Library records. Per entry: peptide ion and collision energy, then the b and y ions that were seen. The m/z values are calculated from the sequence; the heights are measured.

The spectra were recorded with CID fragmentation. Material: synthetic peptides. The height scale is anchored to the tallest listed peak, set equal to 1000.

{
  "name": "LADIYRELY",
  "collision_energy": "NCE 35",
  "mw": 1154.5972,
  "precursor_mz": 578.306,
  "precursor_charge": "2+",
  "msms": [[182.081, 280, "y(1)"], [185.128, 80, "b(2)"], [295.165, 170, "y(2)"], [300.155, 140, "b(3)"], [366.706, 10, "b(6)(2+)"], [413.239, 330, "b(4)"], [424.208, 20, "y(3)"], [431.227, 80, "b(7)(2+)"], [486.245, 100, "y(7)(2+)"], [487.769, 1000, "b(8)(2+)"], [732.404, 60, "b(6)"], [743.372, 320, "y(5)"], [856.456, 70, "y(6)"], [861.446, 230, "b(7)"], [971.483, 220, "y(7)"], [974.531, 590, "b(8)"], [1042.520, 20, "y(8)"]]
}

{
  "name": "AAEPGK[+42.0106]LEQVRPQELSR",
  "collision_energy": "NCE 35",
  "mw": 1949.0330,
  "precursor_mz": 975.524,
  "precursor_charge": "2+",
  "msms": [[375.235, 30, "y(3)"], [556.812, 30, "y(9)(2+)"], [596.304, 10, "b(6)"], [677.875, 30, "y(11)(2+)"], [709.388, 20, "b(7)"], [729.389, 150, "y(6)"], [762.928, 20, "y(12)(2+)"], [838.430, 20, "b(8)"], [839.965, 1000, "y(14)(2+)"], [844.952, 10, "b(15)(2+)"], [885.490, 10, "y(7)"], [904.487, 20, "y(15)(2+)"], [940.005, 10, "y(16)(2+)"], [966.489, 160, "b(9)"], [1112.617, 40, "y(9)"], [1221.659, 70, "b(11)"], [1575.812, 40, "b(14)"], [1775.929, 20, "b(16)"]]
}

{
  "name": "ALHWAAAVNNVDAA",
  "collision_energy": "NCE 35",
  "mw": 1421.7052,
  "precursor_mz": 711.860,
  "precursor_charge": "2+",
  "msms": [[276.119, 50, "y(3)"], [322.187, 30, "b(3)"], [375.187, 40, "y(4)"], [410.727, 20, "b(8)(2+)"], [467.748, 30, "b(9)(2+)"], [489.230, 70, "y(5)"], [508.267, 60, "b(4)"], [524.770, 180, "b(10)(2+)"], [574.304, 440, "b(11)(2+)"], [579.304, 160, "b(5)"], [603.273, 430, "y(6)"], [619.799, 50, "y(12)(2+)"], [631.817, 1000, "b(12)(2+)"], [650.341, 300, "b(6)"], [667.336, 950, "b(13)(2+)"], [676.341, 300, "y(13)(2+)"], [702.342, 840, "y(7)"], [721.378, 190, "b(7)"], [773.379, 110, "y(8)"], [820.446, 700, "b(8)"], [844.416, 100, "y(9)"], [915.453, 30, "y(10)"], [934.489, 140, "b(9)"], [1048.532, 160, "b(10)"], [1101.532, 20, "y(11)"], [1147.601, 330, "b(11)"], [1262.628, 70, "b(12)"]]
}

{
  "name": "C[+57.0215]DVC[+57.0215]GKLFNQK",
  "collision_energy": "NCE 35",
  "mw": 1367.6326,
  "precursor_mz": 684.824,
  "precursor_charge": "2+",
  "msms": [[275.171, 53, "y(2)"], [276.065, 250, "b(2)"], [375.133, 355, "b(3)"], [389.214, 171, "y(3)"], [417.745, 26, "y(7)(2+)"], [497.761, 132, "y(8)(2+)"], [535.164, 132, "b(4)"], [536.283, 316, "y(4)"], [547.742, 1000, "b(9)(2+)"], [592.185, 66, "b(5)"], [604.808, 92, "y(10)(2+)"], [611.771, 79, "b(10)(2+)"], [649.367, 460, "y(5)"], [720.280, 79, "b(6)"], [777.462, 79, "y(6)"], [833.364, 158, "b(7)"], [834.483, 592, "y(7)"], [980.433, 211, "b(8)"], [994.514, 540, "y(8)"], [1093.582, 171, "y(9)"], [1094.476, 211, "b(9)"], [1208.609, 13, "y(10)"], [1222.534, 92, "b(10)"]]
}

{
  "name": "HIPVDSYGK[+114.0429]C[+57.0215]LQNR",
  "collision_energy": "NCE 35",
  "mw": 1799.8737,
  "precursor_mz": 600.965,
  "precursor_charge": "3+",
  "msms": [[224.139, 20, "b(4)(2+)"], [251.150, 260, "b(2)"], [289.162, 50, "y(2)"], [345.671, 10, "y(5)(2+)"], [417.220, 60, "y(3)"], [447.271, 20, "b(4)"], [466.740, 40, "y(6)(2+)"], [495.251, 60, "y(7)(2+)"], [530.305, 60, "y(4)"], [556.280, 30, "b(9)(2+)"], [562.298, 80, "b(5)"], [576.783, 40, "y(8)(2+)"], [620.299, 90, "y(9)(2+)"], [636.296, 20, "b(10)(2+)"], [649.330, 30, "b(6)"], [677.812, 20, "y(10)(2+)"], [690.335, 110, "y(5)"], [692.838, 20, "b(11)(2+)"], [756.867, 20, "b(12)(2+)"], [775.873, 1000, "y(12)(2+)"], [812.394, 50, "b(7)"], [813.888, 30, "b(13)(2+)"], [832.415, 70, "y(13)(2+)"], [869.415, 20, "b(8)"], [989.495, 30, "y(7)"]]
}

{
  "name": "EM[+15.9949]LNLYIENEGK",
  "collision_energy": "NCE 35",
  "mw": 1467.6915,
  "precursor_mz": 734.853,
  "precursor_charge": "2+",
  "msms": [[277.085, 20, "b(2)"], [333.177, 40, "y(3)"], [390.169, 20, "b(3)"], [447.220, 190, "y(4)"], [504.212, 30, "b(4)"], [576.262, 580, "y(5)"], [596.814, 70, "y(10)(2+)"], [617.296, 90, "b(5)"], [670.332, 20, "y(11)(2+)"], [689.346, 660, "y(6)"], [780.360, 50, "b(6)"], [852.410, 1000, "y(7)"], [893.444, 70, "b(7)"], [965.494, 260, "y(8)"], [1022.486, 30, "b(8)"], [1079.537, 200, "y(9)"], [1136.529, 10, "b(9)"], [1192.621, 160, "y(10)"], [1265.572, 20, "b(10)"]]
}